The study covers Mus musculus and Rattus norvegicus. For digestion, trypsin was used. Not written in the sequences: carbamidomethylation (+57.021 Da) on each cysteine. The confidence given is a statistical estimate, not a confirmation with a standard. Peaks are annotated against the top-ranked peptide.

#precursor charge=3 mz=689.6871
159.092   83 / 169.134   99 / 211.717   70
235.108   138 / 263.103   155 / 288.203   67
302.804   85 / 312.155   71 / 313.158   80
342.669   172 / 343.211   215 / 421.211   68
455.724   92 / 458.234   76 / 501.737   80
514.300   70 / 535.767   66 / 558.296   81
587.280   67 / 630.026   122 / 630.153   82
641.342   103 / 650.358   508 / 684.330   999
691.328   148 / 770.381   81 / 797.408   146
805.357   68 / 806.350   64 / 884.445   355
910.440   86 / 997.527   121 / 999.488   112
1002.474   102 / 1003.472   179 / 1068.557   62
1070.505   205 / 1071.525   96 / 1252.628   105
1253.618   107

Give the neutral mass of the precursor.
That works out to 2066.039 Da: (m/z − 1.00728) × 3.

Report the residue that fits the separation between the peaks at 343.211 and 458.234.
The difference is 115.023, which corresponds to aspartate (D), residue mass 115.027.

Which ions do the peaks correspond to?
- y6^2, 342.669
- y3, 343.211
- b9^2, 421.211
- b10-H2O^2, 455.724
- y4, 458.234
- b12^2, 535.767
- y5, 587.280
- b7, 641.342
- y6, 684.330
- b8, 770.381
- y7, 797.408
- y8, 884.445
- b10-H2O, 910.440
- y9, 997.527
- b11, 999.488
- y10, 1068.557
- b12, 1070.505
- b14-H2O, 1252.628
- b14-NH3, 1253.618

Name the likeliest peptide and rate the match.
GRAGLGEEASAALSIPEDAPR
Conf.: 99%

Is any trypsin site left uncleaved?
Total missed: 1 (after R2).